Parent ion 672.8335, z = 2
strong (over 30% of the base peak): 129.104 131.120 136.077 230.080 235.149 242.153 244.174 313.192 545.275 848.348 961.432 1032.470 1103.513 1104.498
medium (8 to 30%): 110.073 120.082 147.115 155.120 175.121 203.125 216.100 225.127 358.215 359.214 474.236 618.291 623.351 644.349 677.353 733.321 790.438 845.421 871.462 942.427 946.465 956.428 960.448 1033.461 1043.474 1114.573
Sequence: LQAALDDEEAGGR
Assignment confidence: secure
Molecular formula: C54H89N17O23; Share of listed intensity explained: 38%; Protein: Heterogeneous nuclear ribonucleoprotein U (HNRNPU, Q00839); Residues: 38-50; Species: Homo sapiens; Residues whose order the peaks leave open: L1-Q2, E8-G12
Identified fragments: y1+ 175.121, b2-NH3+ 225.127, b2+ 242.153, b3+ 313.192, y6+ 618.291, y7+ 733.321, y8+ 848.348, y9+ 961.432, y10+ 1032.470, y11+ 1103.513

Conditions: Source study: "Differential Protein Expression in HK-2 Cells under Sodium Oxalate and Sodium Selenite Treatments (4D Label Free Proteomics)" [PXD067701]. Sample: Homo sapiens. Sample conditions: strain: HK-2; material: cells; treatment: sodium oxalate. Enzyme: trypsin. Setup: Q Exactive, HCD.